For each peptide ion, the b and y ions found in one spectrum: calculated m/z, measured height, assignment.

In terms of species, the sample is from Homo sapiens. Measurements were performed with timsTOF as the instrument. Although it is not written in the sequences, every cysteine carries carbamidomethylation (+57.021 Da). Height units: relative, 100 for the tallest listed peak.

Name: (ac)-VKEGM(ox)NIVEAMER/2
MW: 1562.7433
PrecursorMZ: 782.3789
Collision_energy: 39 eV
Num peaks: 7
435.202 30 y3
456.245 87 b4
635.282 11 y5
734.350 87 y6
847.434 100 y7
929.476 94 b8
961.477 73 y8

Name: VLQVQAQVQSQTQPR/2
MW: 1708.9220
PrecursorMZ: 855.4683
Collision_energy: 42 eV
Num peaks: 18
272.172 41 y2
341.218 43 b3
400.230 67 y3
440.287 100 b4
501.278 48 y4
568.345 65 b5
629.337 63 y5
639.382 85 b6
716.369 55 y6
767.441 57 b7
844.427 44 y7
866.509 46 b8
943.496 57 y8
994.568 21 b9
1071.554 91 y9
1142.591 93 y10
1270.650 47 y11
1369.718 8 y12

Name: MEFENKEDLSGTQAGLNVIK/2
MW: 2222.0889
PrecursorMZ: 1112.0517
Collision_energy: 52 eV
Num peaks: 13
473.308 59 y4
537.201 58 b4
643.414 86 y6
651.244 70 b5
714.451 100 y7
779.339 55 b6
842.509 95 y8
1000.579 54 y10
1023.409 12 b8
1087.611 55 y11
1136.493 80 b9
1315.722 25 y13
1444.764 50 y14

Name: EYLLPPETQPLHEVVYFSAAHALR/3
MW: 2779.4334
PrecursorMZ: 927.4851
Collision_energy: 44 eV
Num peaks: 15
293.113 60 b2
406.197 57 b3
496.299 35 y4
519.281 11 b4
567.336 48 y5
616.334 45 b5
842.429 24 b7
855.460 34 y15++
872.474 52 y8
1035.537 23 y9
1083.061 12 y19++
1131.587 100 y20++
1188.129 14 y21++
1211.608 5 b21++
1499.775 31 y13

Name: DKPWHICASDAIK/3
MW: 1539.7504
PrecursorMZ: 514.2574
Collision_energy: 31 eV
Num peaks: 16
260.197 54 y2
331.234 54 y3
507.755 64 y9++
527.261 59 b4
533.293 100 y5
600.795 82 y10++
604.330 79 y6
605.769 48 b10++
649.322 60 y11++
664.320 62 b5
764.361 54 y7
777.404 21 b6
877.445 54 y8
1014.504 9 y9
1200.583 9 y10
1210.531 27 b10

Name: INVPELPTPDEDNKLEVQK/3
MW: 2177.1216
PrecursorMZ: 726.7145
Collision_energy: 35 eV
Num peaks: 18
228.134 50 b2
327.203 61 b3
374.240 29 y3
429.756 39 y7++
609.304 24 y10++
616.366 14 y5
657.830 62 y11++
666.382 28 b6
756.881 100 y13++
813.423 27 y14++
858.504 19 y7
877.944 24 y15++
926.470 82 y16++
973.531 17 y8
976.005 4 y17++
1102.574 17 y9
1217.601 15 y10
1314.654 47 y11

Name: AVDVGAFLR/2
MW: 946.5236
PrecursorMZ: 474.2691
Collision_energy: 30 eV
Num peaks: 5
435.271 71 y3
506.309 28 y4
563.330 48 y5
662.398 40 y6
777.425 100 y7

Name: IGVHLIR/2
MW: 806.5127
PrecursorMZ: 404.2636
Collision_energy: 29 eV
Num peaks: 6
288.203 46 y2
401.287 100 y3
520.324 41 b5
538.346 60 y4
637.414 27 y5
694.436 66 y6

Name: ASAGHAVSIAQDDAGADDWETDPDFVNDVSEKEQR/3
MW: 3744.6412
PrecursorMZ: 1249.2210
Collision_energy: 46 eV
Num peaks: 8
495.231 96 b6
594.299 77 b7
711.834 39 b16++
776.390 70 y6
781.876 100 y13++
875.458 30 y7
889.913 80 y15++
1047.474 74 y17++

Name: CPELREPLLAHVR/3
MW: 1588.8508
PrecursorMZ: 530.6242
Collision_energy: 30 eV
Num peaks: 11
411.246 44 y3
482.283 42 y4
498.253 44 b8++
545.828 41 y9++
595.367 56 y5
602.370 62 y10++
666.891 63 y11++
708.452 42 y6
715.417 100 y12++
785.361 30 b6
995.498 42 b8

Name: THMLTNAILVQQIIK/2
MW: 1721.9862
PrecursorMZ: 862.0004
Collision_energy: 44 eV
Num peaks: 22
239.114 54 b2
260.197 9 y2
370.154 85 b3
373.281 66 y3
483.238 43 b4
501.340 13 y4
584.286 63 b5
629.398 80 y5
698.329 40 b6
728.466 54 y6
769.366 100 b7
841.551 68 y7
882.450 57 b8
954.635 39 y8
995.534 46 b9
1025.672 48 y9
1094.603 23 b10
1139.715 63 y10
1222.661 70 b11
1240.762 47 y11
1353.846 36 y12
1484.887 47 y13

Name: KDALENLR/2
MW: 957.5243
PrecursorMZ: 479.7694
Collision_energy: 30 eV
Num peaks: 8
315.166 44 b3
402.246 32 y3
531.289 100 y4
644.373 96 y5
671.336 61 b6
715.410 59 y6
784.420 43 b7
830.437 75 y7

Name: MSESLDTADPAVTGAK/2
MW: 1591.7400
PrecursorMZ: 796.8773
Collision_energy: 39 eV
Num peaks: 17
348.122 53 b3
376.219 72 y4
435.154 57 b4
475.287 31 y5
546.325 57 y6
548.238 81 b5
643.377 79 y7
663.265 79 b6
758.404 64 y8
764.313 81 b7
829.441 61 y9
835.350 52 b8
930.489 68 y10
950.377 100 b9
1045.516 69 y11
1158.600 87 y12
1245.632 12 y13

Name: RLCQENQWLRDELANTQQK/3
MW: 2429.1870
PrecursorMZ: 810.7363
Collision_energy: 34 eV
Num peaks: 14
275.171 47 y2
430.223 77 b3
504.278 56 y4
558.256 17 b8++
558.282 55 b4
687.324 59 b5
750.362 87 b11++
801.367 42 b6
802.442 66 y7
871.426 67 b13++
906.944 100 b14++
963.966 47 b15++
1014.489 66 b16++
1142.548 32 b18++